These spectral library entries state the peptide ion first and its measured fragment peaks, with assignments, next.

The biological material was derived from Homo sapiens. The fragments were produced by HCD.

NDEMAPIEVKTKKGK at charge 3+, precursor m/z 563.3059
[102.0546, 1126] (immonium E)
[104.0528, 1194] (immonium M)
[129.1021, 3913] (y1-18)
[136.0756, 866]
[156.0764, 1175]
[183.1486, 1919] (int(PI-28))
[184.0717, 1872]
[185.0556, 1491]
[202.0823, 3300] (a2)
[204.1342, 1627] (y2)
[211.1440, 780] (int(PI))
[213.0502, 813] (b2-17)
[230.0771, 5651] (b2)
[233.0949, 918] (int(EM-28))
[245.0764, 1181] (int(DE))
[249.0895, 1697]
[261.0892, 949] (int(EM))
[325.0655, 1002]
[338.0961, 1043]
[340.1870, 1355] (int(PIE))
[342.0922, 1091] (b3-17)
[359.1201, 2955] (b3)
[515.8361, 998] (y9^2+)
[551.9547, 1344]
[555.3563, 2075] (y10-18^2+)
[561.3688, 1360] (y5)
[590.8757, 1658] (y11-18^2+)
[599.8785, 10000] (y11^2+)
[665.3989, 6040] (y12^2+)
[689.4650, 1619] (y6)
[700.3670, 1755]
[720.9120, 2217] (y13-18^2+)
[729.9200, 2770] (y13^2+)
[787.4327, 1521] (y14^2+)
[788.5336, 1571] (y7)
[792.4236, 2147]
[876.4674, 1616]
[917.5808, 2854] (y8)
[1030.6624, 1372] (y9)
[1127.7096, 3764] (y10)
Match probability: 99%